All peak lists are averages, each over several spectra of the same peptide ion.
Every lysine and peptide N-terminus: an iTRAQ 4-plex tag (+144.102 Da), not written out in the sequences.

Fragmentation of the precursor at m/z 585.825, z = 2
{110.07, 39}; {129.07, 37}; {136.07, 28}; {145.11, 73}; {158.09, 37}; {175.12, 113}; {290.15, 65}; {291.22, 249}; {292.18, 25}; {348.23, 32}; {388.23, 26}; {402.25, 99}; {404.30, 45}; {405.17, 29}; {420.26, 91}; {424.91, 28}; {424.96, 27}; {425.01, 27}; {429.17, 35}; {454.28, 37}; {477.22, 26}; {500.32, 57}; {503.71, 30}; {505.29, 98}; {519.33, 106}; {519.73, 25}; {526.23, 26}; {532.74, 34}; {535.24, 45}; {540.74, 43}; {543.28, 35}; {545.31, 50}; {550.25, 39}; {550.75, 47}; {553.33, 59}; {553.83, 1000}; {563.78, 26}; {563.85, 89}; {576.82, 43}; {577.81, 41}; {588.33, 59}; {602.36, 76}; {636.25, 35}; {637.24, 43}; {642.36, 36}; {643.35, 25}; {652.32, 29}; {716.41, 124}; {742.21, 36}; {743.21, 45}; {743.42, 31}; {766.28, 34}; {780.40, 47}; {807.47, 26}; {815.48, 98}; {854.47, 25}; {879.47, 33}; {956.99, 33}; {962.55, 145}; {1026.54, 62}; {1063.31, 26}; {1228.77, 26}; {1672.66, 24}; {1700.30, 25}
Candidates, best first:
* FVNM(ox)VEK | very high, 99%
Molecular formula: C47[13C]6H87N11[15N]2O14S; Residues whose order the peaks leave open: none
Peak annotations:
{110.07, 39} [n/a]; {129.07, 37} [n/a]; {136.07, 28} [n/a]; {145.11, 73} [intact tag]; {158.09, 37} [n/a]; {175.12, 113} [n/a]; {290.15, 65} [n/a]; {291.22, 249} [y1]; {292.18, 25} [b1]; {348.23, 32} [n/a]; {388.23, 26} [n/a]; {402.25, 99} [y2-H2O]; {404.30, 45} [n/a]; {405.17, 29} [n/a]; {420.26, 91} [y2]; {424.91, 28} [n/a]; {424.96, 27} [n/a]; {425.01, 27} [n/a]; {429.17, 35} [n/a]; {454.28, 37} [n/a]; {477.22, 26} [n/a]; {500.32, 57} [n/a]; {503.71, 30} [n/a]; {505.29, 98} [b3]; {519.33, 106} [y3]; {519.73, 25} [n/a]; {526.23, 26} [n/a]; {532.74, 34} [n/a]; {535.24, 45} [n/a]; {540.74, 43} [n/a]; {543.28, 35} [n/a]; {545.31, 50} [n/a]; {550.25, 39} [n/a]; {550.75, 47} [n/a]; {553.33, 59} [n/a]; {553.83, 1000} [parent-CH4SO++]; {563.78, 26} [n/a]; {563.85, 89} [n/a]; {576.82, 43} [parent-H2O++]; {577.81, 41} [n/a]; {588.33, 59} [b4-CH4SO]; {602.36, 76} [y4-CH4SO]; {636.25, 35} [n/a]; {637.24, 43} [n/a]; {642.36, 36} [n/a]; {643.35, 25} [n/a]; {652.32, 29} [b4]; {716.41, 124} [y5-CH4SO]; {742.21, 36} [n/a]; {743.21, 45} [n/a]; {743.42, 31} [n/a]; {766.28, 34} [n/a]; {780.40, 47} [y5]; {807.47, 26} [n/a]; {815.48, 98} [y6-CH4SO]; {854.47, 25} [n/a]; {879.47, 33} [y6]; {956.99, 33} [n/a]; {962.55, 145} [n/a]; {1026.54, 62} [n/a]; {1063.31, 26} [n/a]; {1228.77, 26} [n/a]; {1672.66, 24} [n/a]; {1700.30, 25} [n/a]

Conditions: Sample organism: Plasmodium falciparum. Fragmentation was done with HCD.